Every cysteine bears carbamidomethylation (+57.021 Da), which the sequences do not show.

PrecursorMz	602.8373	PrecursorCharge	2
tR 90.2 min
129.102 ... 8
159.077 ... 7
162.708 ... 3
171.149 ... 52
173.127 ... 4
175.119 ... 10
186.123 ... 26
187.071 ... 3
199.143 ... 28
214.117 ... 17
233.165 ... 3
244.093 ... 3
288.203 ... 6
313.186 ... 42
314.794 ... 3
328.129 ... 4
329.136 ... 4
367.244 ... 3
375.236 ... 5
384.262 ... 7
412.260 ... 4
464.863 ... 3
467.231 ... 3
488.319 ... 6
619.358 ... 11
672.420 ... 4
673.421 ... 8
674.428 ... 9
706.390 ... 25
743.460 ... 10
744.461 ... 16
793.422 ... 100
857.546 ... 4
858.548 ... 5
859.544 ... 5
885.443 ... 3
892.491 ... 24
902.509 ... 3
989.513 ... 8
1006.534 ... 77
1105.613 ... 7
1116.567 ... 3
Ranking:
* VVNVSSMLSLR | 99%
Formula: C51H93N15O16S
Precursor error: -3.7 ppm
Bond coverage: 10 of 10
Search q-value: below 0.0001
From protein: Carbonyl reductase (NADPH) (CHCR2, Q924V2)
Position in protein: 135-145
Labelled peaks:
mz,ion
793.422,y7
1006.534,y9
171.149,a2
313.186,b3
199.143,b2
186.123,int VN-CO
706.390,y6
892.491,y8
214.117,int VN
619.358,y5
175.119,y1
989.513,y9-NH3
1105.613,y10
384.262,a4
488.319,y4
288.203,y2
375.236,y3
412.260,b4

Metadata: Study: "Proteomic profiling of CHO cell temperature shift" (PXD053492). The sample material stems from Cricetulus griseus. Recorded for this sample: strain: CHO-K1 (monoclonal antibody producing); material: cells; medium: SFM-II; treatment: 37 °C (no shift). The proteins underwent trypsin digestion. Measured on Orbitrap Eclipse (HCD).